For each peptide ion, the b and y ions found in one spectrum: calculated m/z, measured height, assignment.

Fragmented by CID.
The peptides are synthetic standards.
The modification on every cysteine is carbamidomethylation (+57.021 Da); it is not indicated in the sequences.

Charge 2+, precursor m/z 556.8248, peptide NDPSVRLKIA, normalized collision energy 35
```text
203.139 → 3 [y2];
230.077 → 4 [b2];
331.234 → 1 [y3];
442.290 → 100 [y8^2];
444.318 → 3 [y4];
455.759 → 5 [b8^2];
499.803 → 7 [y9^2];
512.301 → 25 [b9^2];
513.230 → 11 [b5];
600.419 → 3 [y5];
669.331 → 1 [b6];
699.488 → 1 [y6];
782.416 → 2 [b7];
786.520 → 1 [y7];
883.572 → 14 [y8];
910.510 → 7 [b8]
```

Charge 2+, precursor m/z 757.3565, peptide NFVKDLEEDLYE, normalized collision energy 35
```text
262.119 → 4 [b2];
311.124 → 31 [y2];
361.187 → 12 [b3];
424.208 → 4 [y3];
488.243 → 2 [b8^2];
489.282 → 2 [b4];
539.235 → 10 [y4];
545.756 → 12 [b9^2];
602.298 → 34 [b10^2];
604.309 → 7 [b5];
626.801 → 14 [y10^2];
668.277 → 16 [y5];
683.830 → 100 [b11^2];
700.335 → 9 [y11^2];
717.393 → 22 [b6];
797.320 → 8 [y6];
846.436 → 16 [b7];
910.404 → 3 [y7];
975.478 → 20 [b8];
1025.431 → 7 [y8];
1090.505 → 22 [b9];
1153.526 → 11 [y9];
1203.589 → 84 [b10];
1252.594 → 16 [y10];
1366.652 → 8 [b11]
```

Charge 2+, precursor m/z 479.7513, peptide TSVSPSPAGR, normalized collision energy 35
```text
175.119 → 2 [y1];
189.087 → 9 [b2];
288.155 → 8 [b3];
292.661 → 21 [y6^2];
336.177 → 6 [y7^2];
375.187 → 37 [b4];
385.711 → 19 [y8^2];
400.230 → 7 [y4];
429.227 → 2 [y9^2];
472.240 → 1 [b5];
487.262 → 4 [y5];
559.272 → 2 [b6];
584.315 → 100 [y6];
671.347 → 73 [y7];
770.416 → 22 [y8]
```

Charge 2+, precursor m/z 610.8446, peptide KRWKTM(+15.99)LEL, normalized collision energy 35
```text
261.145 → 4 [y2];
285.203 → 4 [b2];
350.716 → 4 [b5^2];
374.229 → 2 [y3];
424.234 → 4 [b6^2];
468.747 → 1 [y7^2];
471.283 → 3 [b3];
480.776 → 35 [b7^2];
521.264 → 3 [y4];
545.297 → 100 [b8^2];
546.797 → 9 [y8^2];
599.378 → 12 [b4];
700.425 → 2 [b5];
847.461 → 4 [b6];
936.486 → 7 [y7];
960.545 → 2 [b7];
1092.587 → 1 [y8]
```

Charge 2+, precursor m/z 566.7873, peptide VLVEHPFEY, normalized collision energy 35
```text
182.081 → 11 [y1];
213.160 → 24 [b2];
311.124 → 2 [y2];
312.228 → 6 [b3];
441.271 → 4 [b4];
460.711 → 5 [y7^2];
476.250 → 22 [b8^2];
517.253 → 4 [y8^2];
555.245 → 16 [y4];
578.330 → 12 [b5];
675.382 → 1 [b6];
692.304 → 9 [y5];
821.346 → 19 [y6];
822.451 → 16 [b7];
920.415 → 100 [y7];
951.493 → 58 [b8];
1033.499 → 6 [y8]
```

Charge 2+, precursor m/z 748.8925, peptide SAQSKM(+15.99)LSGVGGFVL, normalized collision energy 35
```text
231.170 → 3 [y2];
287.135 → 1 [b3];
374.167 → 2 [b4];
378.239 → 2 [y3];
435.260 → 2 [y4];
492.282 → 20 [y5];
502.262 → 4 [b5];
503.255 → 2 [b10^2];
531.766 → 1 [b11^2];
560.277 → 6 [b12^2];
591.350 → 5 [y6];
633.811 → 50 [b13^2];
648.372 → 17 [y7];
649.297 → 8 [b6];
669.858 → 20 [y13^2];
683.345 → 100 [b14^2];
735.404 → 16 [y8];
762.381 → 16 [b7];
848.488 → 4 [y9];
849.413 → 26 [b8];
906.435 → 8 [b9];
995.523 → 5 [y10];
1005.503 → 94 [b10];
1062.525 → 10 [b11];
1119.546 → 7 [b12];
1123.618 → 2 [y11];
1210.650 → 6 [y12];
1266.615 → 13 [b13]
```

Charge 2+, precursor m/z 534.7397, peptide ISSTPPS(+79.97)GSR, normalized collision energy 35
```text
201.123 → 12 [b2];
319.172 → 2 [y3];
340.642 → 18 [y6^2];
389.203 → 12 [b4];
391.166 → 3 [y7^2];
434.682 → 10 [y8^2];
478.198 → 4 [y9^2];
486.171 → 100 [y4];
583.224 → 9 [y5];
680.276 → 67 [y6];
781.324 → 8 [y7];
868.356 → 21 [y8];
894.360 → 1 [b9];
955.388 → 4 [y9]
```

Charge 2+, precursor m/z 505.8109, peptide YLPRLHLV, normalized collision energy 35
```text
231.170 → 11 [y2];
277.155 → 16 [b2];
368.229 → 95 [y3];
374.207 → 1 [b3];
390.729 → 25 [b6^2];
424.279 → 9 [y7^2];
447.271 → 59 [b7^2];
481.313 → 2 [y4];
530.309 → 2 [b4];
637.414 → 2 [y5];
643.393 → 4 [b5];
734.467 → 100 [y6];
780.452 → 26 [b6];
893.536 → 7 [b7]
```

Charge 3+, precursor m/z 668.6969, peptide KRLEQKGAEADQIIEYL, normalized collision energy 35
```text
295.165 → 8 [y2];
424.208 → 2 [y3];
520.796 → 1 [b9^2];
527.330 → 4 [b4];
537.292 → 1 [y4];
556.315 → 1 [b10^2];
613.828 → 3 [b11^2];
677.857 → 2 [b12^2];
734.399 → 17 [b13^2];
790.941 → 37 [b14^2];
855.463 → 100 [b15^2];
936.994 → 32 [b16^2];
938.494 → 11 [y16^2];
1093.541 → 1 [y9]
```